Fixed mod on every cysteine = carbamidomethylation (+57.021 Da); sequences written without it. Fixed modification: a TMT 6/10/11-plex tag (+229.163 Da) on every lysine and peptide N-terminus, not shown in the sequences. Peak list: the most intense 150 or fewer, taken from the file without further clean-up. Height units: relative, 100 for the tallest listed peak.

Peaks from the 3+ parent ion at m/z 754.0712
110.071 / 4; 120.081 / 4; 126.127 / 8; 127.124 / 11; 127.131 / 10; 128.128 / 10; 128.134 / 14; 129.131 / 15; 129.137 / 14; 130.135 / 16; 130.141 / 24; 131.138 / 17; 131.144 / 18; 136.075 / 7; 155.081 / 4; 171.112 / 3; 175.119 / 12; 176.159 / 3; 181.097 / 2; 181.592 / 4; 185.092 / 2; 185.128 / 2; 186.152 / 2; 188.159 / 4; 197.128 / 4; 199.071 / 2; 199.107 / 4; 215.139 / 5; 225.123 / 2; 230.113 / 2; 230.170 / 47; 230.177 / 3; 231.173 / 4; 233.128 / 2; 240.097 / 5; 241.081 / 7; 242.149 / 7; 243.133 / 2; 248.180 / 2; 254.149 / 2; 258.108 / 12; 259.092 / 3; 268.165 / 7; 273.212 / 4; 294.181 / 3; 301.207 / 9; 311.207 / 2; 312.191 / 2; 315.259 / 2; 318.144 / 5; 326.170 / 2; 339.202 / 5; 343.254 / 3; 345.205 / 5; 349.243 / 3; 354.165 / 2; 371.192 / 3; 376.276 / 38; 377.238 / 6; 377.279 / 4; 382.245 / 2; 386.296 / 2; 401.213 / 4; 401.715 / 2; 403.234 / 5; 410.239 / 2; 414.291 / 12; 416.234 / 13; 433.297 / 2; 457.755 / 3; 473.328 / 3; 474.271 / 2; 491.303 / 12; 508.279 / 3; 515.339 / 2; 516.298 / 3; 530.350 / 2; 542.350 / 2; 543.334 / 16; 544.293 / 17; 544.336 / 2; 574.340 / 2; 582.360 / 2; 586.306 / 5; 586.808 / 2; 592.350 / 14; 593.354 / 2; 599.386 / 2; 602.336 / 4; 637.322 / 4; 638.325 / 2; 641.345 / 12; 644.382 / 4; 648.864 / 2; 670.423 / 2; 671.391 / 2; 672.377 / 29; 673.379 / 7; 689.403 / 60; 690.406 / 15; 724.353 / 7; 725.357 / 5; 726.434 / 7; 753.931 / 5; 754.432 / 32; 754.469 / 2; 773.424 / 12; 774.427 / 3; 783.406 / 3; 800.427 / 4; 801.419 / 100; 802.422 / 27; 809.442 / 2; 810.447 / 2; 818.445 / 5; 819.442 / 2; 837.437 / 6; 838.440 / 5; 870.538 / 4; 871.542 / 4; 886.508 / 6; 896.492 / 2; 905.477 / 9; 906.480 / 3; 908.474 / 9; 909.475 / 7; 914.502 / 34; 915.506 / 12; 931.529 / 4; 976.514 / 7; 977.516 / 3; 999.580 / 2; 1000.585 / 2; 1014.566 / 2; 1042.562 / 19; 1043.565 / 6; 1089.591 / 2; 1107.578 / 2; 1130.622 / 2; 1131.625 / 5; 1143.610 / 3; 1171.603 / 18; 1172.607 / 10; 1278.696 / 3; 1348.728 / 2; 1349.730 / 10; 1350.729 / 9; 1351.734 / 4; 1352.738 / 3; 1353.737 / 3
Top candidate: AIEEELQEIASEPTDK (99%)
PTMs: only the fixed ones
Chemical formula: C92[13C]8H164N20[15N]2O36
Calculated mass: 2259.1888 Da
Error: +1.3 ppm
Share of listed intensity explained: 70%
Bond coverage: 15 of 15
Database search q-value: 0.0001
Fragment annotation: 801.419 -> b5, 689.403 -> y4, 230.170 -> cleaved tag, 376.276 -> y1, 914.502 -> b6, 672.377 -> b4, 802.422 -> b5 isotope, 130.141 -> reporter, 1042.562 -> b7, 131.144 -> reporter, 1171.603 -> b8, 131.138 -> reporter, 543.334 -> b3, 130.135 -> reporter, 129.131 -> reporter, 690.406 -> y4 isotope, 592.350 -> y3, 128.134 -> reporter, 129.137 -> reporter, 915.506 -> b6 isotope, 491.303 -> y2, 258.108 -> int. QE, 414.291 -> b2, 773.424 -> a5, 127.124 -> reporter, 128.128 -> reporter, 127.131 -> reporter, 1172.607 -> b8 isotope, 301.207 -> b1, 905.477 -> y6, 126.127 -> reporter, 241.081 -> int. EE-H2O, 242.149 -> int. LQ, 976.514 -> y7, 673.379 -> b4 isotope, 1043.565 -> b7 isotope, 886.508 -> a6, 215.139 -> int. IE-CO, 345.205 -> y4²⁺, 818.445 -> y5, 240.097 -> int. QE-H2O, 231.173 -> cleaved tag isotope, 377.279 -> y1 isotope, 644.382 -> a4, 273.212 -> a1, 199.107 -> int. PT, 401.213 -> y5-NH3²⁺, 800.427 -> y5-H2O, 171.112 -> int. PT-CO, 906.480 -> y6 isotope, 783.406 -> b5-H2O, 774.427 -> a5 isotope, 371.192 -> int. ELQ, 977.516 -> y7 isotope, 1143.610 -> a8, 259.092 -> int. EE, 593.354 -> y3 isotope, 230.113 -> int. QE-CO, 181.097 -> int. PT-H2O, 896.492 -> b6-H2O, 225.123 -> int. IE-H2O, 819.442 -> y5 isotope, 386.296 -> a2, 671.391 -> y4-H2O, 544.336 -> b3 isotope, 515.339 -> a3, 1089.591 -> y8, 474.271 -> y2-NH3, 1014.566 -> a7, 243.133 -> int. IE, 401.715 -> y5-NH3²⁺ isotope, 574.340 -> y3-H2O, 185.128 -> int. IA

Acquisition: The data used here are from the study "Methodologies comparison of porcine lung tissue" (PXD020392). Taxonomy: Sus scrofa domesticus. Sample details: material: lung tissue; tmt mix: control and hydrogen sulfide inhalation lung samples; fraction: fraction 4. Proteins were subjected to digestion with trypsin. Spectra were acquired by HCD fragmentation; the instrument was Orbitrap Fusion Lumos.